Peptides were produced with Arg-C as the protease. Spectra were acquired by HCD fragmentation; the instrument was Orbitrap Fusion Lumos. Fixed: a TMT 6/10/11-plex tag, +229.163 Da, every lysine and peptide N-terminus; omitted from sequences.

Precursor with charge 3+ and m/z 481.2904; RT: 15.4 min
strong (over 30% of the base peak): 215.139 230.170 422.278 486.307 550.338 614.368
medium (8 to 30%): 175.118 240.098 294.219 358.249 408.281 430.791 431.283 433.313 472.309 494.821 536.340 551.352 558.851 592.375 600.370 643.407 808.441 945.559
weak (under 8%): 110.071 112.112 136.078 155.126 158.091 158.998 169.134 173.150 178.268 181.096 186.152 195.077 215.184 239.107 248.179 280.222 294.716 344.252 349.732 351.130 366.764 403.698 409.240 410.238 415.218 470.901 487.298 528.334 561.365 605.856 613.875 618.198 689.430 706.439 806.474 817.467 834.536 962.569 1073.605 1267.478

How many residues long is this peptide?
Its length is 8 residues.

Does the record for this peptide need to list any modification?
The answer is no.

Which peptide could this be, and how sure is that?
KQQQQQPV
Reliability: very high, 98%

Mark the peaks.
mz,ion
215.139,y2
294.219,b1²⁺
358.249,b2²⁺
422.278,b3²⁺
486.307,b4²⁺
550.338,b5²⁺
614.368,b6²⁺
349.732,b2-NH3²⁺
605.856,b6-NH3²⁺
230.170,intact tag

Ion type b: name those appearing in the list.
b1, b2, b3, b4, b5 and b6.